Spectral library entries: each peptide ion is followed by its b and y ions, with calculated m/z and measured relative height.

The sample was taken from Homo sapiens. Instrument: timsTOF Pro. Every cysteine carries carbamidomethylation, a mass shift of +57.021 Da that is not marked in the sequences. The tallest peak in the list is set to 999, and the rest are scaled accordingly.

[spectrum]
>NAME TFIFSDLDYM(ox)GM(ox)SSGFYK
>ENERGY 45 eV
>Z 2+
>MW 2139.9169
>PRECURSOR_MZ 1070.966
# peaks
249.123   539 [b2] | 310.176   888 [y2] | 362.207   983 [b3] | 596.308   999 [b5] | 688.330   365 [y6]
711.335   523 [b6] | 824.419   650 [b7] | 835.365   682 [y7] | 892.387   476 [y8] | 1039.422   333 [y9]
1249.545   999 [b10] | 1317.513   761 [y11]

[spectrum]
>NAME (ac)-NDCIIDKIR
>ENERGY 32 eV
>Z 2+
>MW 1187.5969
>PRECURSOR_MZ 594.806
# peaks
272.088   999 [b2] | 288.203   474 [y2] | 416.298   818 [y3] | 531.325   491 [y4] | 545.202   612 [b4]
644.409   612 [y5] | 773.313   362 [b6] | 901.408   86 [b7] | 917.524   577 [y7] | 1014.492   172 [b8]

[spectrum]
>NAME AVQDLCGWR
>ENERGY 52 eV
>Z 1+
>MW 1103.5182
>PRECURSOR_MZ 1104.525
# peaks
299.171   127 [b3] | 361.198   195 [y2] | 414.198   255 [b4] | 418.220   251 [y3] | 527.282   143 [b5]
578.250   187 [y4] | 687.313   199 [b6] | 691.334   999 [y5] | 744.334   127 [b7] | 806.361   100 [y6]
930.414   223 [b8] | 934.420   143 [y7] | 1033.488   183 [y8]

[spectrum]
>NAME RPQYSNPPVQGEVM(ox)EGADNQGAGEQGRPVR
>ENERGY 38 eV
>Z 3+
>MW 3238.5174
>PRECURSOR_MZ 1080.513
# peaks
371.240   741 [y3] | 513.776   923 [y10^2+] | 634.826   999 [y12^2+] | 712.421   151 [y6] | 746.358   984 [b6]
1026.544   711 [y10] | 1264.559   833 [b24^2+]